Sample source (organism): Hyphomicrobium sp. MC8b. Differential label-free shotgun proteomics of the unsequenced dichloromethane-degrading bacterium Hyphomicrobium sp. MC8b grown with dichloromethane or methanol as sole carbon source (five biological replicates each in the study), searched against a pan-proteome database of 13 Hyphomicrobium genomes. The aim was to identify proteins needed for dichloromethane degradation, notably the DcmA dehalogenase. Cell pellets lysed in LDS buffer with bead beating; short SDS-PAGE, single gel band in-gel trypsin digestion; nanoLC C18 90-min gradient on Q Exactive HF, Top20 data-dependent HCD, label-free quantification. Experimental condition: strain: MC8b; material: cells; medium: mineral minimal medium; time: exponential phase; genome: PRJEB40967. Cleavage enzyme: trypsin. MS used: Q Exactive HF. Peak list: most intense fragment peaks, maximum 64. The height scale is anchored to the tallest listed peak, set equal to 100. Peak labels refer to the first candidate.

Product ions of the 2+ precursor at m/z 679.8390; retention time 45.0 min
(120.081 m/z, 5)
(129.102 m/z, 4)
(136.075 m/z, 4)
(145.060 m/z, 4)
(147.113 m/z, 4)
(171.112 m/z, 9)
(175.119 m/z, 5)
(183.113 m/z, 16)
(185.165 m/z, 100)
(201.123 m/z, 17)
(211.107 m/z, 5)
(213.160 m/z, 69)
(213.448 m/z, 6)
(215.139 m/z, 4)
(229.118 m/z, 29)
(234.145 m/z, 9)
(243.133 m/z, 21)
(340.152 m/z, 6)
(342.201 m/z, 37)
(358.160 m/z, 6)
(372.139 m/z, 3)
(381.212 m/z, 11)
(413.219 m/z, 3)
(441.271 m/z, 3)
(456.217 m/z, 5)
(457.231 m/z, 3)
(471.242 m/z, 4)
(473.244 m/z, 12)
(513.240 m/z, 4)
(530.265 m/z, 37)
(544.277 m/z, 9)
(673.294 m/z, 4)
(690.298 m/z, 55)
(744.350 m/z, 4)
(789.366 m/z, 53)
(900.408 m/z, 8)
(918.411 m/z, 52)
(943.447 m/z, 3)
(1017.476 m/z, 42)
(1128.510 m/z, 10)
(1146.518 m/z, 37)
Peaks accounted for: y1 +R = 175.119, y5 = 473.244, y6 +G = 530.265, y7 +C(cam) = 690.298, y8 +V = 789.366, y9 +E = 918.411, y10 +V = 1017.476, y11 +E = 1146.518, b2 +VL = 213.160, b3 +E = 342.201, b4 +V = 441.271, y5-NH3 = 456.217, y6-NH3 = 513.240, y11-H2O = 1128.510, a2 = 185.165, internal GS = 145.060, internal EV-CO = 201.123, internal EV-H2O = 211.107, internal LE-CO = 215.139, internal EV = 229.118, internal LE = 243.133, internal EVE-H2O = 340.152, internal EVE = 358.160, internal EVEV = 457.231, internal LEVE = 471.242
Best hit: VLEVEVC(cam)GPGSGR (prob. 0.99)
Precursor mass error: -1.9 ppm
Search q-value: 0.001
Precursor neutral mass: 1357.663 Da
Order taken from the database: V1-L2, P9-G12
Another precursor seems to contribute: LGSGTGAAAEYFSK, 2+, precursor 679.83. Ions: y1 = 147.113, b2 = 171.112, y2 = 234.145, y3 = 381.212, y4 = 544.277, y6 = 744.350, y9 = 943.447